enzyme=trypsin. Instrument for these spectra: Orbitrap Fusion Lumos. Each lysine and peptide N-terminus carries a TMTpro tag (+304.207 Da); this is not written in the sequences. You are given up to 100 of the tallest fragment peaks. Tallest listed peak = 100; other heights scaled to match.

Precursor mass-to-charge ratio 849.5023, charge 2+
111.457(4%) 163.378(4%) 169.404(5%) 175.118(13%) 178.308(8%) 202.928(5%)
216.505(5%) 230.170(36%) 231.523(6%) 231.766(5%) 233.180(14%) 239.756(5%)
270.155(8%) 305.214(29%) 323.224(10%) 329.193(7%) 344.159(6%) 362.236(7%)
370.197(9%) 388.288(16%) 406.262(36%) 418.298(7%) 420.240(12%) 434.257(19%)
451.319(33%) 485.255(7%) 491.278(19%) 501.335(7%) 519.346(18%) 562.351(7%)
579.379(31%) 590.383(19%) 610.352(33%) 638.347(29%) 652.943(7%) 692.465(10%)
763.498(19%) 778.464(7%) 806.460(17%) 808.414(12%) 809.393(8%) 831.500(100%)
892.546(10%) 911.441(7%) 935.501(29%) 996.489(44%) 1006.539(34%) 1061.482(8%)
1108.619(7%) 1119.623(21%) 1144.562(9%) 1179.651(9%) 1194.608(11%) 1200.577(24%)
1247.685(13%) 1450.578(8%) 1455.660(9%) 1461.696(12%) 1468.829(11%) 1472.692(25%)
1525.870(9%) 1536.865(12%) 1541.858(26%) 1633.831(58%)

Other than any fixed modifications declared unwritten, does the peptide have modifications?
No, none to report.

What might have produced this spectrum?
TLASEEALQK, 99%

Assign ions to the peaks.
b1 at 406.262, b7 at 1006.539, y1 at 451.319, y2 at 579.379, b6 at 935.501, intact tag at 305.214, b8 at 1119.623, y4 at 763.498, b3 at 590.383, b2 at 519.346, b5 at 806.460, b9 at 1247.685, y3 at 692.465, y5 at 892.546, y8 at 1179.651, a5 at 778.464, y2-NH3 at 562.351, y7 at 1108.619, b2-H2O at 501.335